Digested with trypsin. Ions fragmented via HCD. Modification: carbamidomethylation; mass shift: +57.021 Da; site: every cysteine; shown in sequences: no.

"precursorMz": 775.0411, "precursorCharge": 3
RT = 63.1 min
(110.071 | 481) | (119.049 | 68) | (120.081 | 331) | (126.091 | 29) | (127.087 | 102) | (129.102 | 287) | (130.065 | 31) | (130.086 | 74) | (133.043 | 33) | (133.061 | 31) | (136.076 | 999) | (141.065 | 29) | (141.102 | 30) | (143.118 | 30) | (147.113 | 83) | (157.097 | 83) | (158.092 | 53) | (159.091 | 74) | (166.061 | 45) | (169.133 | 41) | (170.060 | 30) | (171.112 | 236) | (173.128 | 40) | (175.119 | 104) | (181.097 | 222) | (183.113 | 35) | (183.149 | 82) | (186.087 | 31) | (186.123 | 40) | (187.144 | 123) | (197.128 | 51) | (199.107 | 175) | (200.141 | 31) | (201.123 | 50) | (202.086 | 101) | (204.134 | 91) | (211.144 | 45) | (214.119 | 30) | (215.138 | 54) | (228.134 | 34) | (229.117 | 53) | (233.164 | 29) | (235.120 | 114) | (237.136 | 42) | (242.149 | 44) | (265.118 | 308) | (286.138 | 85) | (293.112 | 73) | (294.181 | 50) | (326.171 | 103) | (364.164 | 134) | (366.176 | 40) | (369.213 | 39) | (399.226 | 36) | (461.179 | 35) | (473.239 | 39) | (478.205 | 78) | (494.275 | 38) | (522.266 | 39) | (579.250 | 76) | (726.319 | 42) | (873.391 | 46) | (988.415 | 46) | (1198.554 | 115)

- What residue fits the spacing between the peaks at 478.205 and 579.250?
  The spacing of 101.045 matches threonine (T), whose residue mass is 101.048.

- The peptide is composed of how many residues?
  20 residues.

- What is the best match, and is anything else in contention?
    YEPTIGVEVHPLDFFTNCGK (confidence 0.99)

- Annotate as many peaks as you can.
  - y1 +K, 147.113
- y2 +G, 204.134
- y3 +C, 364.164
- y4 +N, 478.205
- y5 +T, 579.250
- y6 +F, 726.319
- y7 +F, 873.391
- y8 +D, 988.415
- y10 +PL, 1198.554
- b2 +YE, 293.112
- y1-18, 129.102
- y1-17, 130.086
- y2-18, 186.123
- y4-17, 461.179
- a2, 265.118
- internal-IG-28, 143.118
- internal-GV, 157.097
- internal-IG, 171.112
- internal-PT-18, 181.097
- internal-PL-28, 183.149
- internal-TI-28, 187.144
- internal-TI-18, 197.128
- internal-PT, 199.107
- internal-VE-28, 201.123
- internal-PL, 211.144
- internal-TI, 215.138
- internal-VE, 229.117
- internal-HP, 235.120
- internal-VH, 237.136
- internal-GVE, 286.138
- internal-PLD, 326.171
- internal-EVH, 366.176
- internal-PTIG, 369.213
- internal-IGVE, 399.226
- internal-PLDF, 473.239
- immonium H, 110.071
- immonium F, 120.081
- immonium C(cam), 133.043
- immonium Y, 136.076

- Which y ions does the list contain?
  y1, y2, y3, y4, y5, y6, y7, y8 and y10.

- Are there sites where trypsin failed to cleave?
  No, none.

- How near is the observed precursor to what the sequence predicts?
  The error is +1.0 ppm relative to the theoretical m/z of 775.0403.